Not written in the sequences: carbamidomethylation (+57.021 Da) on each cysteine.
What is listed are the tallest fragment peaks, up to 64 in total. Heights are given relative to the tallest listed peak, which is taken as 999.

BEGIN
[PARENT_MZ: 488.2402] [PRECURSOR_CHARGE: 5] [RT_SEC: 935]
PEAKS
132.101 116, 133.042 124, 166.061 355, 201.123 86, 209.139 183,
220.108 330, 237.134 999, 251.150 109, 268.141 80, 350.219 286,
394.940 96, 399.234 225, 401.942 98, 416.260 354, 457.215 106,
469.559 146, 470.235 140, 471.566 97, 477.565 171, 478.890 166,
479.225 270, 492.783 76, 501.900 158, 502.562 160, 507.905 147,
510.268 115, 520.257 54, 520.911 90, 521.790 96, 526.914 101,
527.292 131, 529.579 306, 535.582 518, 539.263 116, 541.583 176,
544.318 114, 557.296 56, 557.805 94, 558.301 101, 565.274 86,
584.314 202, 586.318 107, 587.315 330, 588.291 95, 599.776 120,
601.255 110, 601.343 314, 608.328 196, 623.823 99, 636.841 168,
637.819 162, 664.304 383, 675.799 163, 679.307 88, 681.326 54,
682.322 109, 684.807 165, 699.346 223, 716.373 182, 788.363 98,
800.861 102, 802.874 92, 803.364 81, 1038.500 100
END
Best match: VHISSKPCDLHCSTVDGQRQL
Estimated confidence: 0.99
Chemical formula: C100H165N33O34S2; Calculated mass: 2436.1638 Da; Precursor error: +0.3 ppm; Intensity explained: 42%; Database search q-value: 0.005; Taxon: Mus musculus
Ions assigned: 237.134 is b2, 416.260 is y3, 601.343 is y5, 350.219 is b3, 479.225 is b12(3+)+i, 399.234 is y3-NH3, 699.346 is y6-NH3, 584.314 is y5-NH3, 209.139 is a2, 716.373 is y6, 541.583 is b14(3+), 478.890 is b12(3+), 637.819 is b11(2+), 507.905 is b13(3+), 527.292 is y4-NH3, 133.042 is imm C(cam), 132.101 is y1, 544.318 is y4, 457.215 is internal-DGQR, 802.874 is b14-H2O(2+), 803.364 is b14-NH3(2+)

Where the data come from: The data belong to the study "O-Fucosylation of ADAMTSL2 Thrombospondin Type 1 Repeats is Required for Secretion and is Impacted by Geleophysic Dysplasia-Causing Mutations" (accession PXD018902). Sample species: Mus musculus. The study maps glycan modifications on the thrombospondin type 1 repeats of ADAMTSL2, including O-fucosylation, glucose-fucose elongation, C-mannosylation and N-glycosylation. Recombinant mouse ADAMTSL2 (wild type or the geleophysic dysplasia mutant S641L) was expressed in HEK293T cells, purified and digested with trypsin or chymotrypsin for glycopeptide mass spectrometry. Experimental condition: strain: HEK293T (expression host); material: purified recombinant ADAMTSL2-Myc-6xHis protein. The digesting enzyme was chymotrypsin. MS/MS on Q Exactive, fragmentation by HCD.